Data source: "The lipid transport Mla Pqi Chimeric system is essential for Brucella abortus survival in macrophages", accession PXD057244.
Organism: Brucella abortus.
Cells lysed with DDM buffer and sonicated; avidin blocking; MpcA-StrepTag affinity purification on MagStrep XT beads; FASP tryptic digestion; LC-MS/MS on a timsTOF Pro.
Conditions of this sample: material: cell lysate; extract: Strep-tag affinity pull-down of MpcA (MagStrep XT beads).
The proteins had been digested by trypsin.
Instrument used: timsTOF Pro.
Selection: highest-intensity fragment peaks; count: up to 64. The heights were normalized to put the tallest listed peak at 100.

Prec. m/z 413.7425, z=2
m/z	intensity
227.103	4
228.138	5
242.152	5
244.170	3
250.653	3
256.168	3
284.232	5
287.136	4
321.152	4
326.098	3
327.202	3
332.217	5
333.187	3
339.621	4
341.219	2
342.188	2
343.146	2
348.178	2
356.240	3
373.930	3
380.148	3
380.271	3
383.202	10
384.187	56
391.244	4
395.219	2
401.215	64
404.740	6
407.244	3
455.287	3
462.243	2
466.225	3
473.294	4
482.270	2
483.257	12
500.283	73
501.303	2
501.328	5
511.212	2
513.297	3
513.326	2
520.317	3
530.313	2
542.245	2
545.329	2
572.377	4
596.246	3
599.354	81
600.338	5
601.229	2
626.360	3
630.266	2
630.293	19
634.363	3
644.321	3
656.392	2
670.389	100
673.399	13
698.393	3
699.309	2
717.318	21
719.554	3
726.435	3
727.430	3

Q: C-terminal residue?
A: It is arginine (R).

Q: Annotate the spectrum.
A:
401.215,y3 +PER
500.283,y4 +V
599.354,y5 +V
670.389,y6 +A
228.138,b3 +GVA
327.202,b4 +V
287.136,y2-NH3
383.202,y3-H2O
384.187,y3-NH3
482.270,y4-H2O
483.257,y4-NH3
634.363,b7-H2O
404.740,p-H2O^2
227.103,int PE

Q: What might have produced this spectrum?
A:
  GVAVVPER (firm)

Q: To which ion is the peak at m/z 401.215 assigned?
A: The ion y3 accounts for m/z 401.215: the last 3 residues (PER), charge 1+.

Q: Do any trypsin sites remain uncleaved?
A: Zero missed sites.

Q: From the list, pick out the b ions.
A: b3 and b4.